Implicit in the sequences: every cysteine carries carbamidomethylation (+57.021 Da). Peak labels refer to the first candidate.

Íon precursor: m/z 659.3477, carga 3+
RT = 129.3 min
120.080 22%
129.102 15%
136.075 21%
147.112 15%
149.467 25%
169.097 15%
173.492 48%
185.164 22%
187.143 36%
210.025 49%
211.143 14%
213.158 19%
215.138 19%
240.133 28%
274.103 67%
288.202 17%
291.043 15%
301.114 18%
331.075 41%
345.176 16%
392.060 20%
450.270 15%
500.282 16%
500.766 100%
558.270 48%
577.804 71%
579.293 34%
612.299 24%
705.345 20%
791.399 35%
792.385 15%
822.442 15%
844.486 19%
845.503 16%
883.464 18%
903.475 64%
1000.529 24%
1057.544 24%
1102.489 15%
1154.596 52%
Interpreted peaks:
* 579.293 = y5
* 903.475 = y8 +PNI
* 1000.529 = y9 +P
* 500.766 = y9++
* 1057.544 = y10 +G
* 1154.596 = y11 +P
* 577.804 = y11++
* 274.103 = b3 +TGD
* 612.299 = b7
* 822.442 = b9 +PL
* 169.097 = internal-PA
* 187.143 = internal-IT-CO
* 211.143 = internal-PL
* 215.138 = internal-IT
* 240.133 = internal-PAA
* 450.270 = internal-PAAPL
Likeliest peptide: TGDVPAAPLPGPPNITMATR (high, 90%)
Modifications: none; Molecular formula: C86H142N24O27S; Monoisotopic mass: 1975.0197 Da; Mass error: +0.8 ppm; Bonds covered: 7 of 19; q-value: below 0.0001; Source protein: Serine/threonine-protein phosphatase 4 regulatory subunit 1 (Ppp4r1, Q8K2V1); Protein positions: 486-505; Measured neutral mass: 1975.021 Da

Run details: The sample is from Mus musculus. The digesting enzyme was trypsin. The measurements used Orbitrap Fusion Lumos as the mass spectrometer and HCD for fragmentation.